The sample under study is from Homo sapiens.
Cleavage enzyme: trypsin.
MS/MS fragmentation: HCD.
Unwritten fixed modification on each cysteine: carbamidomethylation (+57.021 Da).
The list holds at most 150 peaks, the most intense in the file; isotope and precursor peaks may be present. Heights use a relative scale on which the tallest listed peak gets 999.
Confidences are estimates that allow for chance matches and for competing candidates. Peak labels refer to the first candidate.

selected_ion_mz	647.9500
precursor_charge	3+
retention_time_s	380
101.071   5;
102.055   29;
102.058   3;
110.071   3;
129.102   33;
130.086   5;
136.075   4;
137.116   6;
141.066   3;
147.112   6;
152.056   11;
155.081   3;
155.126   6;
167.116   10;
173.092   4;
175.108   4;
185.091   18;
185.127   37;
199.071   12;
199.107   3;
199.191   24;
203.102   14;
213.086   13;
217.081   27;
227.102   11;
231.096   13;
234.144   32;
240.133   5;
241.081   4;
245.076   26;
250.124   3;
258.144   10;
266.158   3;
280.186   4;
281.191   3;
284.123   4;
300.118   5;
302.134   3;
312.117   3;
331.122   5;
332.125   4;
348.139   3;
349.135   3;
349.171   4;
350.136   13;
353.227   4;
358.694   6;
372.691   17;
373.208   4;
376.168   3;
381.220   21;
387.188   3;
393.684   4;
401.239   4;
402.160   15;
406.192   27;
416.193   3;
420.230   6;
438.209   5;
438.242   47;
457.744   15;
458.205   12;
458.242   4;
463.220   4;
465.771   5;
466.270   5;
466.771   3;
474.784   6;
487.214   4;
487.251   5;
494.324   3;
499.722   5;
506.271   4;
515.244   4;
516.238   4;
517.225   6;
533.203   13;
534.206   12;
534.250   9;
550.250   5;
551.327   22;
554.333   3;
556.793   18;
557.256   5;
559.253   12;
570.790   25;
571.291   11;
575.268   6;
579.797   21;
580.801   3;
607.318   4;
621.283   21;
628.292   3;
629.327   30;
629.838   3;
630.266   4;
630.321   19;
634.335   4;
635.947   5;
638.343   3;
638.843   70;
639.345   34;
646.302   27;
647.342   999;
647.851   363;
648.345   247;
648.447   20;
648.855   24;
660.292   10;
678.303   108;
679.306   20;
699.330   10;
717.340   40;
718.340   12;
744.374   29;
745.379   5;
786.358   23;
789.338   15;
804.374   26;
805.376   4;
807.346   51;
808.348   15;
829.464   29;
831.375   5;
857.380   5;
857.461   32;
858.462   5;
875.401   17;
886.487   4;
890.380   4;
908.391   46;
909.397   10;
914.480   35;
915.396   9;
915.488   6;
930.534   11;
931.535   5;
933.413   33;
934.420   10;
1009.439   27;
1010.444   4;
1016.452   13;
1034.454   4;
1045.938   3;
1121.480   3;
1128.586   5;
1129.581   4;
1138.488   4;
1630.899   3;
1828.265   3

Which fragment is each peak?
101.071 -> immonium Q, 102.055 -> immonium E, 129.102 -> y1-H2O, 130.086 -> y1-NH3, 147.112 -> y1, 155.081 -> int. TA-H2O, 173.092 -> int. TA, 175.108 -> int. TT-CO, 185.091 -> b3-H2O++, 199.071 -> int. ES-H2O, 203.102 -> int. TT, 213.086 -> int. ET-H2O, 217.081 -> int. ES, 231.096 -> int. ET, 234.144 -> y2, 240.133 -> b2-H2O, 258.144 -> b2, 349.171 -> y3, 387.188 -> b3, 393.684 -> b8-H2O++, 402.160 -> int. EGSQ, 406.192 -> y4, 458.205 -> b9-H2O++, 516.238 -> y5-H2O, 517.225 -> y5-NH3, 534.250 -> y5, 557.256 -> b5-H2O, 559.253 -> b11-H2O++, 575.268 -> b5, 621.283 -> y6, 628.292 -> b6-H2O, 646.302 -> b6, 660.292 -> y7-H2O, 678.303 -> y7, 679.306 -> y7 isotope, 699.330 -> b7-H2O, 717.340 -> b7, 718.340 -> b7 isotope, 786.358 -> b8-H2O, 789.338 -> y8-H2O, 804.374 -> b8, 805.376 -> b8 isotope, 807.346 -> y8, 808.348 -> y8 isotope, 890.380 -> y9-H2O, 908.391 -> y9, 909.397 -> y9 isotope, 915.396 -> b9-H2O, 933.413 -> b9, 934.420 -> b9 isotope, 1009.439 -> y10, 1010.444 -> y10 isotope, 1016.452 -> b10-H2O, 1034.454 -> b10, 1138.488 -> y11

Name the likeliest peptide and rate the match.
KEESTAASETTEGSQGDSK
Certainty: very likely, 90%

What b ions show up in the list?
b2, b3, b5, b6, b7, b8, b9 and b10.